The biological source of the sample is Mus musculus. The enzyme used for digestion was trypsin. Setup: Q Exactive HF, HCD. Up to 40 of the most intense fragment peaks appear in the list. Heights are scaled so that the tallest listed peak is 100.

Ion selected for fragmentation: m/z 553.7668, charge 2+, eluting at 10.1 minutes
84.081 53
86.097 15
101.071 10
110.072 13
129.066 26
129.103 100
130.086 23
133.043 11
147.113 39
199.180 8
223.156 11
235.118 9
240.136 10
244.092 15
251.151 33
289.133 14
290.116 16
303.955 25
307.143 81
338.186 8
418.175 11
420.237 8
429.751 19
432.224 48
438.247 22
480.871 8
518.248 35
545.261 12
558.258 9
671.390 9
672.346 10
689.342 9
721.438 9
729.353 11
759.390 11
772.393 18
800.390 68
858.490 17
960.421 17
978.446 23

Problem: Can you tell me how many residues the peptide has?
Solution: Length: 10 residues.

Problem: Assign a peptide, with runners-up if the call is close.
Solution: AGDSARLEC[+57.0215]K
Estimated confidence: high

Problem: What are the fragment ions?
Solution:
84.081: imm(K-NH3)
86.097: imm(L/I)
101.071: a2
129.066: b2
129.103: y1-H2O
130.086: y1-NH3
133.043: imm(C(cam))
147.113: y1
244.092: b3
289.133: y2-H2O
290.116: y2-NH3
307.143: y2
418.175: y3-H2O
432.224: y7^2+
518.248: y9^2+
558.258: b6
772.393: a8
800.390: b8
960.421: b9

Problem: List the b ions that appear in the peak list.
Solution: b2, b3, b6, b8 and b9.

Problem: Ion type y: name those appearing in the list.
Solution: y1, y2, y7 and y9.